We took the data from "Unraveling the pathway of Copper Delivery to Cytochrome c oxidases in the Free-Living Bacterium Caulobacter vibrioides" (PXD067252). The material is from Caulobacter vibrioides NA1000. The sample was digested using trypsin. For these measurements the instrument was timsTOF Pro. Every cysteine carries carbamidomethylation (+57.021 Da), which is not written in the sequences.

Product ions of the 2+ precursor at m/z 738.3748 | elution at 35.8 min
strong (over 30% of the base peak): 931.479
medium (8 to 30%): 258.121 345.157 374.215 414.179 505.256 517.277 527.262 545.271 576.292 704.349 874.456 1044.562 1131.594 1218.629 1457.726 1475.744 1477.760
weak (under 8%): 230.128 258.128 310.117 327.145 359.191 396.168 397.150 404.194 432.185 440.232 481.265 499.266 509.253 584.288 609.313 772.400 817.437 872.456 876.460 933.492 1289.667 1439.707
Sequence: WASSIGGLQAMQAR
Estimated confidence: 99%
Modified residues: none
Chemical formula: C63H102N20O19S
Calculated monoisotopic mass: 1474.7351 Da
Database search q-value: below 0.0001
Species: Caulobacter vibrioides
Peak annotations: 230.13 a2+, 258.12 b2+, 327.15 b3-H2O+, 345.16 b3+, 359.19 ASSI internal, 374.22 y3+, 404.19 a4+, 414.18 b4-H2O+, 432.19 b4+, 505.26 y4+, 517.28 a5+, 527.26 b5-H2O+, 545.27 b5+, 576.29 y5+, 584.29 b6-H2O+, 704.35 y6+, 772.40 b8+, 817.44 y7+, 874.46 y8+, 931.48 y9+, 1044.56 y10+, 1131.59 y11+, 1218.63 y12+, 1289.67 y13+, 1475.74 precursor+